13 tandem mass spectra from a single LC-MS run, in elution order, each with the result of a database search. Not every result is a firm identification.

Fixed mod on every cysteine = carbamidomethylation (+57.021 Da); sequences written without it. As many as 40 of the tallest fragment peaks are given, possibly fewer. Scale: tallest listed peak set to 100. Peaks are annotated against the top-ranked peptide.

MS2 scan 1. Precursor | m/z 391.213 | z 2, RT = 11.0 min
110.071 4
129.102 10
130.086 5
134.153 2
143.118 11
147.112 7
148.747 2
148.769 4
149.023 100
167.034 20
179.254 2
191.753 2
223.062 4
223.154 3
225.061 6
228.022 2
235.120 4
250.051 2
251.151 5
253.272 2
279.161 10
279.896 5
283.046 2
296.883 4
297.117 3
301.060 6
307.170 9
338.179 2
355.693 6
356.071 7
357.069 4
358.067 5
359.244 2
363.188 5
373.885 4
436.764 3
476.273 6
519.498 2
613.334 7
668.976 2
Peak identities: 147.112 y(1), 363.188 y(3), 476.273 y(4), 613.334 y(5), 307.170 y(5)++, 355.693 y(6)++, 129.102 y(1)-H2O, 130.086 y(1)-NH3, 110.071 imm(H)
Candidate sequences:
1. APHISEK (prob. 90%)
Elemental formula: C34H56N10O11; Theoretical neutral mass: 780.4130 Da

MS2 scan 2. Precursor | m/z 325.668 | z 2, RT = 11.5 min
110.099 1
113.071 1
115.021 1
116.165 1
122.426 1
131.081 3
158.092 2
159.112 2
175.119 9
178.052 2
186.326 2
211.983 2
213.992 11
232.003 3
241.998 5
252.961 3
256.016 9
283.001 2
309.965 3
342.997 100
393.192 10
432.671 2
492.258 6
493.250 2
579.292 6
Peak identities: nothing assigned
Candidate sequences: unknown

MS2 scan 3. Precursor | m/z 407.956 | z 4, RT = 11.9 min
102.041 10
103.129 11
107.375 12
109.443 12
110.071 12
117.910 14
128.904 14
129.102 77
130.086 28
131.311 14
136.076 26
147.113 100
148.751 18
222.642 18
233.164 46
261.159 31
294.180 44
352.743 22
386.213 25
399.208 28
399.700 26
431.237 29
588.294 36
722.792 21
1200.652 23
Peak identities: nothing assigned
Candidate sequences: unknown

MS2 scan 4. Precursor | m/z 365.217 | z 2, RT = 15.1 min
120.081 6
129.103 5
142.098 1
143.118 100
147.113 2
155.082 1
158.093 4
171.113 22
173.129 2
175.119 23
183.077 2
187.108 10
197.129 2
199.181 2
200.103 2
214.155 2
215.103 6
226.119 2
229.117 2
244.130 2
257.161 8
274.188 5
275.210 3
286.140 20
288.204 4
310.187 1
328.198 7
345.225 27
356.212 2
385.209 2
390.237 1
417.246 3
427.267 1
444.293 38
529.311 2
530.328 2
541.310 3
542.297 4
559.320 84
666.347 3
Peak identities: 175.119 y(1), 274.188 y(2), 345.225 y(3), 444.293 y(4), 559.320 y(5), 171.113 b(2), 286.140 b(3), 385.209 b(4), 158.093 y(1)-NH3, 257.161 y(2)-NH3, 328.198 y(3)-NH3, 427.267 y(4)-NH3, 541.310 y(5)-H2O, 542.297 y(5)-NH3, 143.118 a(2), 356.212 parent-H2O++, 187.108 int DV-CO, 215.103 int DV, 229.117 int LD
Candidate sequences:
1. GLDVAVR (prob. 85%)
2. another sequence or form (prob. 15%)
Elemental formula: C31H56N10O10; Theoretical neutral mass: 728.4181 Da

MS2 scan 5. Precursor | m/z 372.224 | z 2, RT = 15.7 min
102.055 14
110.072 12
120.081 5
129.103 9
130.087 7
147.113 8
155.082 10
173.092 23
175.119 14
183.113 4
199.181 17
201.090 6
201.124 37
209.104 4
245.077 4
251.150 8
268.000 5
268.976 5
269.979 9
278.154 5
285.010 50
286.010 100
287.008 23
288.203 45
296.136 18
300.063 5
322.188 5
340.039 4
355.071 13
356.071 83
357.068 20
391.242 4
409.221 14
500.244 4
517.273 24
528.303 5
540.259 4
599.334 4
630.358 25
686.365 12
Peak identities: nothing assigned
Candidate sequences: unidentified

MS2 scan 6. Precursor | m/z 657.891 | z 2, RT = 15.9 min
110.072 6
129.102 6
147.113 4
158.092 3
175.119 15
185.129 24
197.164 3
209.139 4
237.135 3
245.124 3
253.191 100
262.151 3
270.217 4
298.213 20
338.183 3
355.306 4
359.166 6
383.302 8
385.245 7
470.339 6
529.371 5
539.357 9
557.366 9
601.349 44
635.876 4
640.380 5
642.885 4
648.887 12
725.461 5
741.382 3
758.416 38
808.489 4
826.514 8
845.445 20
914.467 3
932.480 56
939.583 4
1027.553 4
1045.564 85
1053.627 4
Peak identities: 175.119 y(1), 826.514 b(7), 939.583 b(8), 158.092 y(1)-NH3, 359.166 y(3)-NH3, 808.489 b(7)-H2O, 648.887 parent-H2O++
Candidate sequences:
1. KVIVEKEISNR (prob. 45%)
2. another sequence or form (prob. 55%)

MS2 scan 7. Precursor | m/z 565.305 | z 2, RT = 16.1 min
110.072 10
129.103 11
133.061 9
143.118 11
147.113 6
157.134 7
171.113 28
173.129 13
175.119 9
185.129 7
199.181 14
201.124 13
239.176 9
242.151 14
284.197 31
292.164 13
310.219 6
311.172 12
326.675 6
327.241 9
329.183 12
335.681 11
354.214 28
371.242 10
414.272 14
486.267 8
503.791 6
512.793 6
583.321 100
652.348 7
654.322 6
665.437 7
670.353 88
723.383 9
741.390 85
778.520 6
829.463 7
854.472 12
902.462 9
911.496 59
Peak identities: nothing assigned
Candidate sequences: no reliable match

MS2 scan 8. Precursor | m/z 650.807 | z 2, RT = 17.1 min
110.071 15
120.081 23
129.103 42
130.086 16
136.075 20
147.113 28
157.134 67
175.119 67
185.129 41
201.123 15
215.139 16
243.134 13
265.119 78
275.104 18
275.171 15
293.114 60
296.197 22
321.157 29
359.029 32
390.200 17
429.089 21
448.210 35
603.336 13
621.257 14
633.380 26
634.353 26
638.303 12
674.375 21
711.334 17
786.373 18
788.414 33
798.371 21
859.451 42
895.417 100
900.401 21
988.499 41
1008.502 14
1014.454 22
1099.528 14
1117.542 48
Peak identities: nothing assigned
Candidate sequences: unknown

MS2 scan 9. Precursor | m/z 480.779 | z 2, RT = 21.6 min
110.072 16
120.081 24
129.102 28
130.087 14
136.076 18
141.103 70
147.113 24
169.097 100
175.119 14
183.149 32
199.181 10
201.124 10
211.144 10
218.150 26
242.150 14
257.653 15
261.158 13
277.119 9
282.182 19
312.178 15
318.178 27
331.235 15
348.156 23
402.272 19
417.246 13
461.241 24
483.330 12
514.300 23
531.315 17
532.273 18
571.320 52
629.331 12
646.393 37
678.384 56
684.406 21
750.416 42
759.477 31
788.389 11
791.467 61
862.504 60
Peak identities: nothing assigned
Candidate sequences: not identified
Part of the spectrum fits: KQILYLLGPVGGGK (3+, m/z 481.63): 147.113 y(1), 261.158 y(3), 318.178 y(4), 417.246 y(5), 483.330 b(4), 514.300 y(6), 571.320 y(7), 646.393 b(5), 684.406 y(8), 759.477 b(6)

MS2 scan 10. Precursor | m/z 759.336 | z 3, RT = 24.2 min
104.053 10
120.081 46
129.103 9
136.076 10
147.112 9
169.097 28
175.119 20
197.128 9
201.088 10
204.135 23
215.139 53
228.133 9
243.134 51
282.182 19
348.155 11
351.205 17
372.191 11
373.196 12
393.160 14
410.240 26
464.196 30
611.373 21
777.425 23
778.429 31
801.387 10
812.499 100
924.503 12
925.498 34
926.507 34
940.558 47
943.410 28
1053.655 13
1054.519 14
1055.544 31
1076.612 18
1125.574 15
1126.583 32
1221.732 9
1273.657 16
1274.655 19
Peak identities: nothing assigned
Candidate sequences: none found

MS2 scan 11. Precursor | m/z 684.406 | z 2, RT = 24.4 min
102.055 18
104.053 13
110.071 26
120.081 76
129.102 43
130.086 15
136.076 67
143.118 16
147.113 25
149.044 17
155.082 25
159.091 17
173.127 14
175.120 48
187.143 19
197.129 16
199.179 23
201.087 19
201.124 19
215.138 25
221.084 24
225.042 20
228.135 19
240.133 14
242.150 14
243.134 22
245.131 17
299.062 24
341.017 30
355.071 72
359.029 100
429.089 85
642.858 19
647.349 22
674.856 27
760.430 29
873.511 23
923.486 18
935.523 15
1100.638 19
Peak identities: nothing assigned
Candidate sequences: no peptide assigned

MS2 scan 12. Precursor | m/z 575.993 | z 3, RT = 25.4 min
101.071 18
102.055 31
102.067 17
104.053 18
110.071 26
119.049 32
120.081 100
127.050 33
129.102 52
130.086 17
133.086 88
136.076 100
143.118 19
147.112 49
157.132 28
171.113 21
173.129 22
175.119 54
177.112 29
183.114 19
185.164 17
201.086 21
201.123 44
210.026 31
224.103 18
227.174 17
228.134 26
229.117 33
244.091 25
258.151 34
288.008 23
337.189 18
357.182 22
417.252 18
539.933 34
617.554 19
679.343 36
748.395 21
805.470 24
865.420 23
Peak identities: nothing assigned
Candidate sequences: not identified

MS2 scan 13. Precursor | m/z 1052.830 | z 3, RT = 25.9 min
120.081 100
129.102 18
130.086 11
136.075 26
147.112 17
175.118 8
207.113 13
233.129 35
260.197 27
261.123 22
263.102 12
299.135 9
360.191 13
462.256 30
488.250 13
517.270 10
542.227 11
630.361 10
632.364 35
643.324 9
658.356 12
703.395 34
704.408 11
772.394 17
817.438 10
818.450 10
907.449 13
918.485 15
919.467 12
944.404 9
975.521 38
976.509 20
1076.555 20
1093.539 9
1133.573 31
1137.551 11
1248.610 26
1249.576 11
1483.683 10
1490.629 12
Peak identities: nothing assigned
Candidate sequences: none found

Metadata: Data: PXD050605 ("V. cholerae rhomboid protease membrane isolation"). Sample origin: Vibrio cholerae O1 biovar El Tor str. N16961. Cells lysed by French Press, membranes pelleted by ultracentrifugation, SDS-PAGE gel cut into 10 bands, in-gel trypsin digestion, nanoLC-MS/MS on Orbitrap Fusion Lumos, data-dependent acquisition. Enzyme used for proteolysis: trypsin. Spectra were acquired on Orbitrap Fusion Lumos.